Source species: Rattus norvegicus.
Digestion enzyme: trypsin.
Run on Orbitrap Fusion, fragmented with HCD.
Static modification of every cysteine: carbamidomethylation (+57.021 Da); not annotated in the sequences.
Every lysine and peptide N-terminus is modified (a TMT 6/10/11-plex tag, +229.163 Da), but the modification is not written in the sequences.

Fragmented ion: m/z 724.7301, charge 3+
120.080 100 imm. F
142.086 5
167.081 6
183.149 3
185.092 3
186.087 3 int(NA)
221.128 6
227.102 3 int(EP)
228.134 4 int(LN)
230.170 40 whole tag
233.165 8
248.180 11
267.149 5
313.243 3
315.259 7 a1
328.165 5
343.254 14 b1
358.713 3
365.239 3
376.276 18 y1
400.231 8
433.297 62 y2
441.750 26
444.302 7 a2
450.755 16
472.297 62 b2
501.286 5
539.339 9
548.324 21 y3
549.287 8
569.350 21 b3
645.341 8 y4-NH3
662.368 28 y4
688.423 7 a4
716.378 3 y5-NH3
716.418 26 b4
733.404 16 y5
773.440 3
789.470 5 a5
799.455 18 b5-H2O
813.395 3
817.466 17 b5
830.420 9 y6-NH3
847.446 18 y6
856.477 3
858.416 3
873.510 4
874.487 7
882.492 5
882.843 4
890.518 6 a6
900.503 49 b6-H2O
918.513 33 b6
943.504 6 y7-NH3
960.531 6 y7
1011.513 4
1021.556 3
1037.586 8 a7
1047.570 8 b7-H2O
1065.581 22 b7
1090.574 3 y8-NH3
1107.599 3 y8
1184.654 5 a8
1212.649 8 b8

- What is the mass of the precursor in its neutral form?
  2171.168 Da, which is the difference m/z − 1.00728 multiplied by 3.

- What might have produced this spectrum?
  IEPFTTFFLNANDGK
How sure: 0.99